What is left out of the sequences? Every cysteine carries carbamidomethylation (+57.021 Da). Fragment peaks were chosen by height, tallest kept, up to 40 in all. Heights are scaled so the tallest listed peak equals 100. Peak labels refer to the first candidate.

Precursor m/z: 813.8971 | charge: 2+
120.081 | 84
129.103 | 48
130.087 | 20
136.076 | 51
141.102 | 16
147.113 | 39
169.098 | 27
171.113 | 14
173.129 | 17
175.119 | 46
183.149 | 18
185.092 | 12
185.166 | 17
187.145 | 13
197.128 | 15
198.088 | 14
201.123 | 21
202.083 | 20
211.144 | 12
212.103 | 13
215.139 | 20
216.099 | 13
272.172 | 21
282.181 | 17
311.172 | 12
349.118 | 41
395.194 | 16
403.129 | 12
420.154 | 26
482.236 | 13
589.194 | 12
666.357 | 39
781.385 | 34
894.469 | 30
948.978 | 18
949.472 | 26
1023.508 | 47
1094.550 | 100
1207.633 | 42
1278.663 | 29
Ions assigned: 175.119 [y1], 482.236 [y4], 666.357 [y6], 781.385 [y7], 894.469 [y8], 1023.508 [y9], 1094.550 [y10], 1207.633 [y11], 1278.663 [y12], 202.083 [b2], 349.118 [b3], 420.154 [b4], 403.129 [b4-NH3], 173.129 [LS-CO internal], 201.123 [LS internal], 136.076 [immonium Y]
Interpretation: SNM[Oxidation]ALAEIDALSGYR
Confidence: 99%
Mods: oxidation on M3; Matched intensity: 52%; Backbone bonds with an ion: 10 of 14; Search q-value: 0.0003; Protein match: TEP1-F (tep-1, Q7YTU0)

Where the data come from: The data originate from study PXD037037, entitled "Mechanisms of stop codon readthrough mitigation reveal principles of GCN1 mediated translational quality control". The study's record names Caenorhabditis elegans and Homo sapiens. Peptides were produced with trypsin as the protease. Tandem mass spectra were obtained on Q Exactive HF by means of HCD fragmentation.